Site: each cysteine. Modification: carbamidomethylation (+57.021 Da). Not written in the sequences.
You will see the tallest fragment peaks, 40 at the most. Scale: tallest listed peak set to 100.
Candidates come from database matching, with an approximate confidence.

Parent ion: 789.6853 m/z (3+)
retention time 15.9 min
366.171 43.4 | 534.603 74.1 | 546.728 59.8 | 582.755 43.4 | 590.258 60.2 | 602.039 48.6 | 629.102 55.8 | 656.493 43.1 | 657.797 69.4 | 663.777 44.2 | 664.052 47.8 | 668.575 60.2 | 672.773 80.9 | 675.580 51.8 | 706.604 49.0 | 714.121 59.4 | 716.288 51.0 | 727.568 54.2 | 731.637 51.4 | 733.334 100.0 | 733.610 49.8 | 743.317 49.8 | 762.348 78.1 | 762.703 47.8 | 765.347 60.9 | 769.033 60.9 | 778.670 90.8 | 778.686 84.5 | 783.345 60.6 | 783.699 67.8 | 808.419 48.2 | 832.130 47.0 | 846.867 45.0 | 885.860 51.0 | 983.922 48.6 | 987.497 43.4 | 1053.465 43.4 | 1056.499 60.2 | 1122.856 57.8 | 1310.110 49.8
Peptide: no peptide assigned

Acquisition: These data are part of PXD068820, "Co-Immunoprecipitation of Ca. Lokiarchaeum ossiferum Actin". Sampled organism(s): Candidatus Lokiarchaeum ossiferum. Recorded for this sample: material: formaldehyde-crosslinked cell lysate; treatment: IgG beads (control); extract: immunoprecipitation, on-bead digest. The proteins underwent trypsin digestion. Tandem mass spectra were obtained on timsTOF HT.